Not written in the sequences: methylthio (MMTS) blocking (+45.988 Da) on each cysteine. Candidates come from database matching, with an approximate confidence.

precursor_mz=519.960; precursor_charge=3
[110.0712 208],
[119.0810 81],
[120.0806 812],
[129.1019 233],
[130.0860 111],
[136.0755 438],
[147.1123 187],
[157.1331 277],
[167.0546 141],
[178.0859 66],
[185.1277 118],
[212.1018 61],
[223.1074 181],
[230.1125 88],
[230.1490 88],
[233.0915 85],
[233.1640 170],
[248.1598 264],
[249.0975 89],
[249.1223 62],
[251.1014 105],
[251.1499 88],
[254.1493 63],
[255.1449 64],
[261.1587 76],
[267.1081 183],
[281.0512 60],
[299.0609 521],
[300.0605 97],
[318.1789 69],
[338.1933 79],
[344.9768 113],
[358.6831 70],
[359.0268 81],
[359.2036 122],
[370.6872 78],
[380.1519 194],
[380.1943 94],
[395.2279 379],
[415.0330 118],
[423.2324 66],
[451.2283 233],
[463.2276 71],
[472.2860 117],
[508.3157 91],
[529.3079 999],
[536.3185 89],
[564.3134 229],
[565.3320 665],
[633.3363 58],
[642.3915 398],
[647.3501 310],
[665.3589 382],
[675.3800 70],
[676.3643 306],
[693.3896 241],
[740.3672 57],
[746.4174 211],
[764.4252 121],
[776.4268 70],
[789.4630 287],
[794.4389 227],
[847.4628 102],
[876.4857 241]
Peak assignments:
147.1123  y1
248.1598  y2
395.2279  y3
508.3157  y4
565.3320  y5
693.3896  y6
794.4389  y7
185.1277  b2
451.2283  b4
564.3134  b5
665.3589  b6
764.4252  b7
129.1019  y1-H2O
130.0860  y1-NH3
230.1490  y2-H2O
675.3800  y6-H2O
676.3643  y6-NH3
338.1933  y6-H2O²⁺
776.4268  y7-H2O
876.4857  y8-NH3
647.3501  b6-H2O
746.4174  b7-H2O
847.4628  b8-H2O
157.1331  a2
423.2324  a4
536.3185  a5
212.1018  internal TQ-H2O
230.1125  internal TQ
233.1640  internal IF-CO
249.0975  internal EH-H2O
249.1223  internal FT
251.1499  internal HI
261.1587  internal IF
267.1081  internal EH
318.1789  internal GIF
380.1943  internal LEH
110.0712  imm. H
120.0806  imm. F
Proposed sequence: ALEHITVTQGIFTK - high
Elemental formula: C71H116N18O21
Explained intensity: 61%
Protein match: Clustered mitochondria protein 1 (CLU1, Q03690)
Protein positions: 1167-1180
Precursor neutral mass: 1556.858 Da
Order not fixed by the main ion series: A1-L2, E3-H4
Likely co-fragmented peptide: YSFIGISPR, charge 2, m/z 520.28; its peaks: b2 251.1014, y3 359.2036, y4 472.2860, y5 529.3079, y6 642.3915, y7 789.4630

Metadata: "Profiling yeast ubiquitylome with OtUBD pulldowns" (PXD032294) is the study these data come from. Biological source: Saccharomyces cerevisiae. The sample: material: whole cell lysate, affinity pulldown eluate; medium: YPD; time: mid-exponential phase. Proteins were digested with trypsin. Spectra from Q Exactive.